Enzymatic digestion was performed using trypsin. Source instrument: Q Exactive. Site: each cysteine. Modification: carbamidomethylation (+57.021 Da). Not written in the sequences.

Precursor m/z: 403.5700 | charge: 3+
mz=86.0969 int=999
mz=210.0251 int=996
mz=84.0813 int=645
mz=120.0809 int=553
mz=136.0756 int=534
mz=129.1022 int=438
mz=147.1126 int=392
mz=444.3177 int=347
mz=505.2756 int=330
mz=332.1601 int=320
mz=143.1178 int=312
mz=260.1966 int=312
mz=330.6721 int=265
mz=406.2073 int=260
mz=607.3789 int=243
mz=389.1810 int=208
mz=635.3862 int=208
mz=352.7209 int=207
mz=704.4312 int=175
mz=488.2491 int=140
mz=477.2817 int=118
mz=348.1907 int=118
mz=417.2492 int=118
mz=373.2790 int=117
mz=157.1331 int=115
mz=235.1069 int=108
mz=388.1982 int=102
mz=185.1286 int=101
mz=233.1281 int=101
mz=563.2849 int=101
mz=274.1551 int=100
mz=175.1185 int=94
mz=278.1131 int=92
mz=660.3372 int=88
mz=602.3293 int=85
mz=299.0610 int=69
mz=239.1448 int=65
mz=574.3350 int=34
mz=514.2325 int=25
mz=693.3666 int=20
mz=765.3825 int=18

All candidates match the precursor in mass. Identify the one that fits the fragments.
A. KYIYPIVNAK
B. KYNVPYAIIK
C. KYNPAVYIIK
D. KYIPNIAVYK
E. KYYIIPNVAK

B

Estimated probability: 90%
Explained peaks: 86.0969 = immonium L/I; 84.0813 = immonium K-NH3; 136.0756 = immonium Y; 129.1022 = y1-H2O; 147.1126 = y1; 444.3177 = y4; 505.2756 = b4; 332.1601 = int. PYA; 260.1966 = y2; 406.2073 = b3; 607.3789 = y5; 389.1810 = b3-NH3; 352.7209 = y6++; 704.4312 = y6; 488.2491 = b4-NH3; 477.2817 = a4; 348.1907 = int. YAI; 373.2790 = y3; 157.1331 = int. AI-CO; 235.1069 = int. YA; 388.1982 = b3-H2O; 185.1286 = int. AI; 274.1551 = b2-H2O; 278.1131 = int. YN; 602.3293 = b5; 574.3350 = a5; 765.3825 = b6